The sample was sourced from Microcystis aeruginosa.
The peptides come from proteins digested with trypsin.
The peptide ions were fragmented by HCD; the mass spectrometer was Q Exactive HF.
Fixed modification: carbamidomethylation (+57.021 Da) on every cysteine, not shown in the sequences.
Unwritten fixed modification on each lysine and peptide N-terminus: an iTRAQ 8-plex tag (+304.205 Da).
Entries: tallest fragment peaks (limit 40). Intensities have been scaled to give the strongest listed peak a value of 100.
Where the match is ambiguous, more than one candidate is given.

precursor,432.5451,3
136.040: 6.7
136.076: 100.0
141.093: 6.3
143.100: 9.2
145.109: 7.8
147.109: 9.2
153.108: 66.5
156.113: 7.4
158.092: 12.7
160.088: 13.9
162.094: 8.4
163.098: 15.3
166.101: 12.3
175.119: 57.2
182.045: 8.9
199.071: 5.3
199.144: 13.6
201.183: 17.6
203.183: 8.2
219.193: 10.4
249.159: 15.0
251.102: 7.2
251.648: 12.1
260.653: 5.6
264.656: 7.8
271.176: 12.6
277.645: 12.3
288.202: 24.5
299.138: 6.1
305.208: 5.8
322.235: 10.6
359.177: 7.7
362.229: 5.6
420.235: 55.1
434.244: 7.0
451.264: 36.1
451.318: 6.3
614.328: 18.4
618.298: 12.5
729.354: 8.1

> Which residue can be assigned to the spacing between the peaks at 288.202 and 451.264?
Taking the difference yields 163.062, in agreement with tyrosine (Y), residue mass 163.063.

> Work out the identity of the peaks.
y1+ = 175.119, y2+ = 288.202, y3+ = 451.264, y4+ = 614.328, y5+ = 729.354, b1+ = 420.235, y1-NH3+ = 158.092, y2-NH3+ = 271.176, b3-CH4SO+ = 618.298, imm Y = 136.076

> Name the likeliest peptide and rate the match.
DM(+15.99)DYYLR (confident)